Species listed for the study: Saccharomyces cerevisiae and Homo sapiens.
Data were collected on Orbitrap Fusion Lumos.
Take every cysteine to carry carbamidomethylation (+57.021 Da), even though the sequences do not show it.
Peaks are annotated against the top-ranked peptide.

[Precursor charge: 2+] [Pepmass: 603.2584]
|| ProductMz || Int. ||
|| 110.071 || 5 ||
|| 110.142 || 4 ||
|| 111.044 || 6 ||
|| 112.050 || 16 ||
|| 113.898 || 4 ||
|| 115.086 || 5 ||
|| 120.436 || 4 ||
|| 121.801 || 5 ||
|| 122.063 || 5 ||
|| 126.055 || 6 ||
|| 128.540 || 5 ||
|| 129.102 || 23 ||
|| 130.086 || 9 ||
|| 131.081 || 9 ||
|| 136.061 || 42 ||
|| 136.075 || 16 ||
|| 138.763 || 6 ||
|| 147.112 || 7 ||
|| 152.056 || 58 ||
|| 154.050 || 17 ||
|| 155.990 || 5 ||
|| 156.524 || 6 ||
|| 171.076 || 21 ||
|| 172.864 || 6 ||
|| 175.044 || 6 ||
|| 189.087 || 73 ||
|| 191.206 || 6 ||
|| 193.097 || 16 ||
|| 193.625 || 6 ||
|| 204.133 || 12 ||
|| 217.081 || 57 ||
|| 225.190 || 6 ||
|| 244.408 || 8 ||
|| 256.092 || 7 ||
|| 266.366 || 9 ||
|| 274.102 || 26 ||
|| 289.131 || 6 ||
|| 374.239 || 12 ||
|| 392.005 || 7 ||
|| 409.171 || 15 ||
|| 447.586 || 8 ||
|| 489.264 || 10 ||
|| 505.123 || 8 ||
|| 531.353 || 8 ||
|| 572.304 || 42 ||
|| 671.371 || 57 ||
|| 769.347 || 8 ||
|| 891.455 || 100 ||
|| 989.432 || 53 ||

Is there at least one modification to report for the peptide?
Yes, this peptide carries phosphorylation on T6.

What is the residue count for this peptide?
Peptide length = 11 residues.

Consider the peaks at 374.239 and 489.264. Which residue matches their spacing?
Taking the difference yields 115.025, in agreement with aspartate (D), residue mass 115.027.

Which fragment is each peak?
* 147.112 = y1
* 204.133 = y2
* 374.239 = y4
* 489.264 = y5
* 769.347 = y7
* 989.432 = y9
* 217.081 = b2
* 274.102 = b3
* 129.102 = y1-H2O
* 130.086 = y1-NH3
* 572.304 = y6-H3PO4
* 671.371 = y7-H3PO4
* 891.455 = y9-H3PO4
* 256.092 = b3-H2O
* 189.087 = a2
* 136.075 = immonium Y

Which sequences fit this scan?
SEGYVT[+79.9663]DGLGK
Confidence: 99%
Runners-up: none

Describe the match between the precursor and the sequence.
Theory gives m/z 603.2579; the error is then +0.8 ppm.

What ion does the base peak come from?
The peak at m/z 891.455 comes from y9-H3PO4, that is, the last 9 residues (GYVTDGLGK), charge 1+ after loss of phosphoric acid.

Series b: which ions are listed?
b2 and b3.